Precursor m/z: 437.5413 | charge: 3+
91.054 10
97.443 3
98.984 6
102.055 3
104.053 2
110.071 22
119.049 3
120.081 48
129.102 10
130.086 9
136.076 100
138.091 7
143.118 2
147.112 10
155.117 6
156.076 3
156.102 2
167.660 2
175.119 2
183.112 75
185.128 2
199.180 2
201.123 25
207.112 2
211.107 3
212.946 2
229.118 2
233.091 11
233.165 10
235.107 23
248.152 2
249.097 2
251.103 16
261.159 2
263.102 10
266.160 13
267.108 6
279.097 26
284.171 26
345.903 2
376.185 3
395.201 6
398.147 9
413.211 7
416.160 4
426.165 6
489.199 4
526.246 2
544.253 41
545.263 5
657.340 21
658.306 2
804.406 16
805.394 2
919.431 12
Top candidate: EVYDFIMEHK
Assignment confidence: secure, 99%
Mods: none | Molecular formula: C60H87N13O18S | Precursor error: +0.6 ppm | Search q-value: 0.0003 | Measured neutral mass: 1309.602 Da | Stretches of unproven order: E1-V2
What each peak is:
mz,ion
147.11,y1
284.17,y2
413.21,y3
207.11,y3 2+
544.25,y4
657.34,y5
804.41,y6
919.43,y7
229.12,b2
129.10,y1-H2O
130.09,y1-NH3
266.16,y2-H2O
395.20,y3-H2O
526.25,y4-H2O
211.11,b2-H2O
489.20,b4-H2O
102.06,a1
201.12,a2
233.17,internal FI-CO
235.11,internal DF-CO
249.10,internal EH-H2O
251.10,internal YD-CO
261.16,internal FI
263.10,internal DF
267.11,internal EH
279.10,internal YD
376.19,internal DFI
398.15,internal MEH
426.17,internal YDF
104.05,M immonium
110.07,H immonium
120.08,F immonium
136.08,Y immonium

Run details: Peptides were produced with trypsin as the protease. The mass spectrometer used for acquisition was Q Exactive Plus.